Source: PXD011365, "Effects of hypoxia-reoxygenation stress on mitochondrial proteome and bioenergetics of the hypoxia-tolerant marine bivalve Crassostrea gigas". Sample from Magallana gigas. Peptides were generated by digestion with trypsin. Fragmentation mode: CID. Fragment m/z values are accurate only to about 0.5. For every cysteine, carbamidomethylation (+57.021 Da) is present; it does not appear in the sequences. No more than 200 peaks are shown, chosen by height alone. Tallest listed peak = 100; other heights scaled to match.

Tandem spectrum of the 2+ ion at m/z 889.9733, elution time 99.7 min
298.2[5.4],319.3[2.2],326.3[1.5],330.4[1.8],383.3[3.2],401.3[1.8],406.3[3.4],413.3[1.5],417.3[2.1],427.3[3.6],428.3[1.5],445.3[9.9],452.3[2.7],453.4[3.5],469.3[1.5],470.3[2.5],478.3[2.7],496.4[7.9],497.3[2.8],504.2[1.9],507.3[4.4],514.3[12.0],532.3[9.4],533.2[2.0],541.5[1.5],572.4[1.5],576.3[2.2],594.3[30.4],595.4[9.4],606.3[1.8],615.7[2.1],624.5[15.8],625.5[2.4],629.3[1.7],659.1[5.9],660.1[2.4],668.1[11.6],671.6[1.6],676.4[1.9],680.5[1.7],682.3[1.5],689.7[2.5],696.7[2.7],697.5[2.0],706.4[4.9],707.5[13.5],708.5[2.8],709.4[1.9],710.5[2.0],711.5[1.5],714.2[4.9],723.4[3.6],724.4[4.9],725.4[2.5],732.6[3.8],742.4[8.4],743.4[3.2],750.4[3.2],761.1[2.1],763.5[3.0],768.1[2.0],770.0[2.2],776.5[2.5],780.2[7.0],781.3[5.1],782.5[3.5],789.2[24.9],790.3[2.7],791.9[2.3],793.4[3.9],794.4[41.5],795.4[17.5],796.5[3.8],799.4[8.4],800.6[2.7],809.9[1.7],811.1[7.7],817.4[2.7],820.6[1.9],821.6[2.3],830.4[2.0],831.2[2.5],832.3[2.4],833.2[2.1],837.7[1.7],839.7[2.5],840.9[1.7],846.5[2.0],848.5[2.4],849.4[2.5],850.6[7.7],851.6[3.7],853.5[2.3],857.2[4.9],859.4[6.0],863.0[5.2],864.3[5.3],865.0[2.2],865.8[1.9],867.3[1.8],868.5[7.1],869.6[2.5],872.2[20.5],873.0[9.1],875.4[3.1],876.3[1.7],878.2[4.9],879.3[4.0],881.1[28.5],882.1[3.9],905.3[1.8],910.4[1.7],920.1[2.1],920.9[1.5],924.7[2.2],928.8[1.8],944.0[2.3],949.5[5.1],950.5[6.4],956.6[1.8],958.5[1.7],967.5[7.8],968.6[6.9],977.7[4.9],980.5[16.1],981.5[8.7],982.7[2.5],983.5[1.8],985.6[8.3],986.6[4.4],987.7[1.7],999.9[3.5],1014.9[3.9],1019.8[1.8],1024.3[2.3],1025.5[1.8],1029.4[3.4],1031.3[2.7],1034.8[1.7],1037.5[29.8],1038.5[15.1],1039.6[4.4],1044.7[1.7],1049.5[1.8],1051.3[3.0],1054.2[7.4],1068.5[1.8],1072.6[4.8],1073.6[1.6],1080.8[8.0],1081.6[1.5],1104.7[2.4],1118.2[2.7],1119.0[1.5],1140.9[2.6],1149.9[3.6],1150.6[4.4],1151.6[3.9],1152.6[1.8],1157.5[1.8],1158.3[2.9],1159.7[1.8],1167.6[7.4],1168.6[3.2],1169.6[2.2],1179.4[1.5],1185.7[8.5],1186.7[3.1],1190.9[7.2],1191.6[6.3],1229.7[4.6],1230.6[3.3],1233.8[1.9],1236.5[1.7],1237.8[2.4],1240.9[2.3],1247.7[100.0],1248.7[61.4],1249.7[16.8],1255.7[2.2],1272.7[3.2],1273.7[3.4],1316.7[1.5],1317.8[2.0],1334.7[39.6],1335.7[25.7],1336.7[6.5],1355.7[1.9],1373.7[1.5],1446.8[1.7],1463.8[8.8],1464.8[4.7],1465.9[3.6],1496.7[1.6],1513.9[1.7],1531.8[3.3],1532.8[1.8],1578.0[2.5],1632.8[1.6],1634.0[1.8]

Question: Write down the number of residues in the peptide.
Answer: Number of residues: 18.

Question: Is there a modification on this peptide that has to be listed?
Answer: No modification to report.

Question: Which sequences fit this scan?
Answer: TTLESPLGSVSLSTSATK (99%)

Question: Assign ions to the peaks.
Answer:
319.3 → y3
406.3 → y4
507.3 → y5
594.3 → y6
707.5 → y7
794.4 → y8
980.5 → y10
1037.5 → y11
1150.6 → y12
1247.7 → y13
624.5 → y13 2+
1334.7 → y14
668.1 → y14 2+
1463.8 → y15
789.2 → y16 2+
445.3 → b4
532.3 → b5
742.4 → b7
799.4 → b8
985.6 → b10
1072.6 → b11
1185.7 → b12
1272.7 → b13
1531.8 → b16
576.3 → y6-H2O
1229.7 → y13-H2O
298.2 → b3-H2O
427.3 → b4-H2O
514.3 → b5-H2O
724.4 → b7-H2O
868.5 → b9-H2O
967.5 → b10-H2O
1167.6 → b12-H2O
417.3 → a4
881.1 → precursor-H2O 2+
428.3 → b4-H2O M+1
533.2 → b5 M+1
595.4 → y6 M+1
708.5 → y7 M+1
725.4 → b7-H2O M+1
743.4 → b7 M+1
795.4 → y8 M+1
800.6 → b8 M+1
869.6 → b9-H2O M+1
981.5 → y10 M+1
986.6 → b10 M+1
1038.5 → y11 M+1
1073.6 → b11 M+1
1151.6 → y12 M+1
1168.6 → b12-H2O M+1
1186.7 → b12 M+1
1248.7 → y13 M+1
1335.7 → y14 M+1
1464.8 → y15 M+1
1532.8 → b16 M+1